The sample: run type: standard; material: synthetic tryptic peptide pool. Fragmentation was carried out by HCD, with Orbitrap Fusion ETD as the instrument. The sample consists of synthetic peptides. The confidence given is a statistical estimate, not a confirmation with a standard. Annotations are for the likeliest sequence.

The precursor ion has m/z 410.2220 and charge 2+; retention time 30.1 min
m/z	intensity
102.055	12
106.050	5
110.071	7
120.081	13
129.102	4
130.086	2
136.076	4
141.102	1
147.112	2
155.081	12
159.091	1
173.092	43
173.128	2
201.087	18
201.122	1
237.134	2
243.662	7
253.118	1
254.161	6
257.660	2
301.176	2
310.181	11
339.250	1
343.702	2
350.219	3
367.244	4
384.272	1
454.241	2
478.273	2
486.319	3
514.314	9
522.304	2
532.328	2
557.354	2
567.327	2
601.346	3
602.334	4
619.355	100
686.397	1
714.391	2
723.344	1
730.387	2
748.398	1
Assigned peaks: {"106.050": "y1", "253.118": "y2", "522.304": "y4", "619.355": "y5", "310.181": "y5++", "748.398": "y6", "201.087": "b2", "454.241": "b4", "567.327": "b5", "714.391": "b6", "601.346": "y5-H2O", "602.334": "y5-NH3", "301.176": "y5-H2O++", "730.387": "y6-H2O", "173.092": "a2", "686.397": "a6", "254.161": "internal-PR", "367.244": "internal-PRL", "514.314": "internal-PRLF", "102.055": "imm E", "120.081": "imm F"}
Suggested sequence: AEPRLFS (confidence 0.99)
Monoisotopic mass: 818.4287 Da
Precursor error: +1.0 ppm
Matched intensity: 79%
Backbone bonds with an ion: 6 of 6
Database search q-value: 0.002
Observed mass: 818.429 Da
Cleavage: one end was not made by the enzyme